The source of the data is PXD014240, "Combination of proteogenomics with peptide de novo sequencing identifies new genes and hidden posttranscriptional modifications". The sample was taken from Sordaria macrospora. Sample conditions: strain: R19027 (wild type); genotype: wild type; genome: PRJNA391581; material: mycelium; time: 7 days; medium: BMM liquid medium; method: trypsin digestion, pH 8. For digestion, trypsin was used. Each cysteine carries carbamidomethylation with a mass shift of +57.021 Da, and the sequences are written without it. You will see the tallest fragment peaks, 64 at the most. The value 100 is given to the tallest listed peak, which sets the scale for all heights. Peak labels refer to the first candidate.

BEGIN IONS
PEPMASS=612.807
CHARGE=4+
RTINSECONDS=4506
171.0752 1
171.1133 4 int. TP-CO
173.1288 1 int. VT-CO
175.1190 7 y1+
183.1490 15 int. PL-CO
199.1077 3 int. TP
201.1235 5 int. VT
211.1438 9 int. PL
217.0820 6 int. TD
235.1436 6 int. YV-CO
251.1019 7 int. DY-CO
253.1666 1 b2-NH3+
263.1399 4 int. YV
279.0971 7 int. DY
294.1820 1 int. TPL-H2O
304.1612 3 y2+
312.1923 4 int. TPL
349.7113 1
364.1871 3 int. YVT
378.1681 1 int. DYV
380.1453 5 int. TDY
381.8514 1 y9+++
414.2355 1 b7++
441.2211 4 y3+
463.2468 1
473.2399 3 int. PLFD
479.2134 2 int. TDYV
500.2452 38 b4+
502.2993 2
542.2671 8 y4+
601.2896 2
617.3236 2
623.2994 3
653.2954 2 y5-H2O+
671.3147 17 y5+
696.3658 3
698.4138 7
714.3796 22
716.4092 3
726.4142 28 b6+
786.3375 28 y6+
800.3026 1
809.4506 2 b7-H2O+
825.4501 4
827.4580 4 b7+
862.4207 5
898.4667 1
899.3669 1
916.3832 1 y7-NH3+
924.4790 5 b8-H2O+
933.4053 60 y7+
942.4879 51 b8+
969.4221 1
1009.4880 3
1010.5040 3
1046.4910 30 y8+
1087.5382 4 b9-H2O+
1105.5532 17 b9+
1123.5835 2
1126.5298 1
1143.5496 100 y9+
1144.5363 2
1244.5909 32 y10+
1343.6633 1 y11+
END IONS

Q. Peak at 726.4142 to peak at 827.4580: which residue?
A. The distance between the peaks is 101.0438, which fits the residue mass of threonine (T), 101.0477.

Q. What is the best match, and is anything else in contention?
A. {"IRDDILTDYVTPLFDETHER": 0.99}

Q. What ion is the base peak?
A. The signal at m/z 1143.5496 corresponds to y9+, namely the last 9 residues (PLFDETHER), charge 1+.

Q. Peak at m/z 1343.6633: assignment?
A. The signal at m/z 1343.6633 corresponds to y11+, namely the last 11 residues (VTPLFDETHER), charge 1+.

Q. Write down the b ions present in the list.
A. b4, b6, b7, b8 and b9.